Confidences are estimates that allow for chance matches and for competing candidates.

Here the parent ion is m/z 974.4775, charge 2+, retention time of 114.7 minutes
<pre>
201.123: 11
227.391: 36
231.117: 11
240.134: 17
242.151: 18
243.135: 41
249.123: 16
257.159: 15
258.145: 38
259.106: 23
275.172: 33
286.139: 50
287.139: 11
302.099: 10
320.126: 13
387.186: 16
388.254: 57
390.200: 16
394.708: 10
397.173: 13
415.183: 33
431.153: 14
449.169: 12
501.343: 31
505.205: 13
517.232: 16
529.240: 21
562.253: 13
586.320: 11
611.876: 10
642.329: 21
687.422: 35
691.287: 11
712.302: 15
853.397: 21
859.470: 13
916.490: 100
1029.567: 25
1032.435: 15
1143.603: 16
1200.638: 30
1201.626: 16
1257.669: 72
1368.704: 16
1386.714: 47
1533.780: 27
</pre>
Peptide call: GDIEFEGGNIGGDWIIQK
Posterior probability: 0.99
Next best: -
Mods: none | Formula: C87H130N22O29 | Error: +1.6 ppm | Matched intensity: 68% | Backbone bonds with an ion: 13 of 17 | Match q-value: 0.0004 | Protein match: Glutamate--tRNA ligase (gltX, Q04IA3) | Position in protein: 174-191 | Taxon: Streptococcus pneumoniae | Order not fixed by the main ion series: G1-I3, G12-D13, Q17-K18
Assignments:
- 242.151: internal IQ
- 243.135: internal IE
- 257.159: y2-H2O
- 258.145: a3
- 275.172: y2
- 286.139: b3
- 387.186: a4
- 388.254: y3
- 397.173: b4-H2O
- 415.183: b4
- 501.343: y4
- 562.253: b5
- 687.422: y5
- 691.287: b6
- 859.470: y7
- 916.490: y8
- 1029.567: y9
- 1143.603: y10
- 1200.638: y11
- 1257.669: y12
- 1368.704: y13-H2O
- 1386.714: y13
- 1533.780: y14

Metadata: Species of origin: Streptococcus pneumoniae D39. Recorded for this sample: strain: D39; material: cell lysate; medium: C+Y medium; time: exponential phase (OD600 0.2); extract: GFP-Trap pull-down. The peptides result from digestion with trypsin. MS used: Orbitrap Exploris 480.